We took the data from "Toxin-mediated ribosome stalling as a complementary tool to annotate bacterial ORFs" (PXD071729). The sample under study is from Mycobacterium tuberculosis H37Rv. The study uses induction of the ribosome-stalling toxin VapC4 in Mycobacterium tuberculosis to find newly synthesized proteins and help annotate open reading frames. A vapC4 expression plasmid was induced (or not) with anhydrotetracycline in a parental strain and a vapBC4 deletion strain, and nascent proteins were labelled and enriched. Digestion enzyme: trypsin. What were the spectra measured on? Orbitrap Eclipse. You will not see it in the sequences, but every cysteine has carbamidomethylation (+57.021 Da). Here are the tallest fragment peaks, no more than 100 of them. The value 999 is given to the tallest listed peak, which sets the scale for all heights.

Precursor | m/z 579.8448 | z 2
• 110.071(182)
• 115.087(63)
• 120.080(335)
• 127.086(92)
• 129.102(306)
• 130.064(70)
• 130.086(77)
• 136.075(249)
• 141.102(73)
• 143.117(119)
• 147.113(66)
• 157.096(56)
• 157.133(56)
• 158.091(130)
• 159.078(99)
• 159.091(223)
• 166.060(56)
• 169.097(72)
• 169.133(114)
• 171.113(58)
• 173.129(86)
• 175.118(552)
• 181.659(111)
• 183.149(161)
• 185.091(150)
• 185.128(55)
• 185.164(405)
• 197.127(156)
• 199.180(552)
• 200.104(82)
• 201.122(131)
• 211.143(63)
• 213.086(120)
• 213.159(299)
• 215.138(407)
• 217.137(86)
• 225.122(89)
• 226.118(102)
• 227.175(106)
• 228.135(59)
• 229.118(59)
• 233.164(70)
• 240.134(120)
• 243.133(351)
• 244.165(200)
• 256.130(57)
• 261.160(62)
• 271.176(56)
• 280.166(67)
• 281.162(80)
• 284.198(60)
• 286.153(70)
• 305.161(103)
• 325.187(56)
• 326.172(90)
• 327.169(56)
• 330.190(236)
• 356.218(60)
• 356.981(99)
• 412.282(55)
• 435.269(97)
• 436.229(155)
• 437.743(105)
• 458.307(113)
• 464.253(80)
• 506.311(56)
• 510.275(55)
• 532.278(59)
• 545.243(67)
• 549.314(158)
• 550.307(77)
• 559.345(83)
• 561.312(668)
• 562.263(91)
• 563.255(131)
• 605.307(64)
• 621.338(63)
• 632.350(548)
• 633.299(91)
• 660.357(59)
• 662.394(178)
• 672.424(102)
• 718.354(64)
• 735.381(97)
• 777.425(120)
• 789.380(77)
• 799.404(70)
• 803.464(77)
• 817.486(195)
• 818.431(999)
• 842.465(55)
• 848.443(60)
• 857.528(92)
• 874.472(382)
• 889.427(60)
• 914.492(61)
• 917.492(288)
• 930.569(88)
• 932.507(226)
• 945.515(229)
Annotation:
- y1-18, 129.102
- y1-17, 130.086
- y1, 147.113
- a2, 199.180
- b2, 227.175
- y2, 244.165
- b3, 356.218
- y5, 559.345
- y6, 672.424
- y7, 803.464
- y8-18, 914.492
- y8, 932.507
Peptide: LIEMLTTLPK
ID confidence: fairly high, 90%
PTMs: none; Share of listed intensity explained: 13%; Bonds covered: 6 of 9; Protein match: ESX-1 secretion-associated protein EspE (espE, P9WJD3); Stretches of unproven order: T6-L8
Likely co-fragmented peptide: VLAPDLIGFGR/2 at m/z 579.34, with y1 175.118, b2 213.159, b3 284.198, y4 436.229, y5 549.314, y6 662.394, y7 777.425, y8 874.472, y9 945.515